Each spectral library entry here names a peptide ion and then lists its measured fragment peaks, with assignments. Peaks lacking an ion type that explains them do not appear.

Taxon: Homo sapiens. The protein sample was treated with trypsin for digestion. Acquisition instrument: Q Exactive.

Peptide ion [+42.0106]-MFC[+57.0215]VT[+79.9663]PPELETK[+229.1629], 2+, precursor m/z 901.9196
120.080 <999>[imm. F] 133.042 <166>[imm. C(cam)] 146.063 <165>[a1] 174.057 <112>[b1]
199.107 <115>[internal PE-28] 227.101 <247>[internal PE] 230.169 <377>[whole tag] 308.105 <124>[internal FC[+57.0215]]
321.125 <165>[b2] 324.154 <112>[internal PPE] 376.274 <374>[y1] 437.237 <77>[internal PPEL]
477.322 <367>[y2] 521.801 <296>[y7(2+)] 606.364 <276>[y3] 719.447 <511>[y4]
830.479 <90>[y5-18] 848.492 <219>[y5] 945.542 <491>[y6] 1042.596 <409>[y7]
1125.628 <112>[y8-98]
How sure: 99%

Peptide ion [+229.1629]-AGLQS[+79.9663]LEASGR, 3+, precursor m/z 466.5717
112.086 <111>[imm. R-17] 158.092 <262>[y1-17] 175.119 <332>[y1] 215.114 <154>[y2-17]
230.170 <271>[whole tag] 232.140 <88>[y2] 273.211 <88>[a1] 301.206 <273>[b1]
302.145 <176>[y3-17] 319.172 <184>[y3] 330.234 <126>[a2] 358.228 <999>[b2]
390.208 <607>[y4] 443.317 <559>[a3] 471.312 <750>[b3] 501.239 <155>[y5-18]
519.251 <397>[y5] 599.371 <139>[b4] 668.391 <227>[b5-98]
How sure: 99%

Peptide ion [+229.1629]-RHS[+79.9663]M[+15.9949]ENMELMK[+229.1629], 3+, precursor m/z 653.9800
110.071 <416>[imm. H] 230.170 <999>[whole tag] 262.168 <84>[b2(2+)] 296.679 <251>[b3-98(2+)]
376.275 <849>[y1] 386.271 <241>[b1] 506.304 <115>[b2-17] 507.315 <799>[y2]
592.350 <81>[b3-98] 620.399 <517>[y3] 731.430 <124>[y4-18] 749.441 <246>[y4]
880.482 <116>[y5]
How sure: 90%
Other candidates: [+229.1629]-RHS[+79.9663]MENM[+15.9949]ELMK[+229.1629] (5%)

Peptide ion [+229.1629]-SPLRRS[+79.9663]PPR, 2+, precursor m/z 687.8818
112.087 <271>[imm. R-17] 175.119 <419>[y1] 230.170 <712>[whole tag] 289.207 <238>[a1]
317.202 <433>[b1] 351.214 <157>[y3-18] 369.224 <492>[y3] 438.245 <175>[y4-98]
638.892 <999>[parent-98(2+)] 666.410 <170>[b4-17] 683.440 <240>[b4]
How sure: 99%